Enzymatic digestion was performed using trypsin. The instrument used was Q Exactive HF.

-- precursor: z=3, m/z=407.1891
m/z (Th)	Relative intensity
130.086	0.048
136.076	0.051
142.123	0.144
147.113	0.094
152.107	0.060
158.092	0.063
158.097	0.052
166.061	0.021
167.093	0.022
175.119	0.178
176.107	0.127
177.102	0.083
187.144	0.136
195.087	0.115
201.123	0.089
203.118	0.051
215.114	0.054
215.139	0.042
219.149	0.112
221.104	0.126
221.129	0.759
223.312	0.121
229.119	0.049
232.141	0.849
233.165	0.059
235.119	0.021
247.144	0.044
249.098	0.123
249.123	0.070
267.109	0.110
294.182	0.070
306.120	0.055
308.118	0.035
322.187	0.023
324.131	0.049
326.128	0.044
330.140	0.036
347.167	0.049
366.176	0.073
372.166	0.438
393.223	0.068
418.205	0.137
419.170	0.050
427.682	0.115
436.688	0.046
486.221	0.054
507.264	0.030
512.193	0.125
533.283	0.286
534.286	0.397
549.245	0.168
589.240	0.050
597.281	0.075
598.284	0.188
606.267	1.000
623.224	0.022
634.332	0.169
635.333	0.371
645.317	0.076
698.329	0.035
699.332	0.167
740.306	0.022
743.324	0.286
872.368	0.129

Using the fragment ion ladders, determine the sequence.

The precursor appears at m/z 407.1891 with charge 3+; its neutral mass is 1218.545 Da.

y ions: C-terminus first, starting mass water plus a proton (19.018):
y1 175.119: +156.101 = R
y2 232.141: +57.022 = G
y3 347.167: +115.026 = D
y4 418.205: +71.038 = A
y5 549.245: +131.040 = M
y6 606.267: +57.022 = G
y7 743.324: +137.057 = H
y8 872.368: +129.044 = E
Delta (MH+ - last y): 347.18 = a stretch that the mass alone does not identify

Combined: [347.18 Da]EHGMADGR. These steps give only the mass of each gap.

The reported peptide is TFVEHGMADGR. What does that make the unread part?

Gap 347.18 -> TFV (347.185)
Calculated mass 1218.545 Da; observed 1218.545 Da.

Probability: 0.99
Labelled peaks: y1 (175.119), y2 (232.141), y3 (347.167), y4 (418.205), y5 (549.245), y6 (606.267), y7 (743.324), y7 2+ (372.166), y8 (872.368), y8 2+ (436.688), y9 2+ (486.221), b2 (249.123), y1-NH3 (158.092), y2-NH3 (215.114), y3-NH3 (330.140), y6-NH3 (589.240), y8-H2O 2+ (427.682), a2 (221.129), int HG-CO (167.093), int HG (195.087), int VE-CO (201.123), int FV-CO (219.149), int VE (229.119), int FV (247.144), int EH-H2O (249.098), int EH (267.109), int EHG-H2O (306.120), int EHG (324.131), int HGM (326.128), int VEH (366.176)